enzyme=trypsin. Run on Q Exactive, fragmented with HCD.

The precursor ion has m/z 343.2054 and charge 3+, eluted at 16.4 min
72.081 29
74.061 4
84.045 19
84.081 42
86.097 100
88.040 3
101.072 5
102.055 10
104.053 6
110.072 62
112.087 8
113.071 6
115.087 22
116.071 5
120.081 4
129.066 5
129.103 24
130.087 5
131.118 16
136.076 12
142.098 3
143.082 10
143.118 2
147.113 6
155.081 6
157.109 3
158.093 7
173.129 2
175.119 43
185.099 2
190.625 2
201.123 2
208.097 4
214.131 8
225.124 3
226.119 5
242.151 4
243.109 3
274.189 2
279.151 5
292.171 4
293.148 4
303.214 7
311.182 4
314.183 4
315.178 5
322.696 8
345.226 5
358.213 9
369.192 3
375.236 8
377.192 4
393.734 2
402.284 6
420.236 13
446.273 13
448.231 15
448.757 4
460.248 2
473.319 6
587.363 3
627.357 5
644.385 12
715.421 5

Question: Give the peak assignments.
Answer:
72.081  immonium V
84.045  immonium Q-NH3
84.081  immonium K-NH3
86.097  immonium L/I
101.072  immonium Q
112.087  immonium R-NH3
157.109  y1-H2O
158.093  y1-NH3
175.119  y1
225.124  b2-NH3
242.151  b2
243.109  internal AGN
303.214  y2
314.183  y6-NH3^2
322.696  y6^2
358.213  y7^2
393.734  y8^2
402.284  y3
473.319  y4
587.363  y5
627.357  y6-NH3
644.385  y6
715.421  y7

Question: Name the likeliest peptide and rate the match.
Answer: LQAAGNAVKR (near certain, 99%)

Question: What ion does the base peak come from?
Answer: That's immonium L/I at m/z 86.097, in other words the immonium ion of leucine or isoleucine.

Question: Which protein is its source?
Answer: Talin-1 (TLN1, Q9Y490), residues 2456 to 2465 (shared; other genes: 1).

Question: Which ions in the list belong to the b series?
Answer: b2.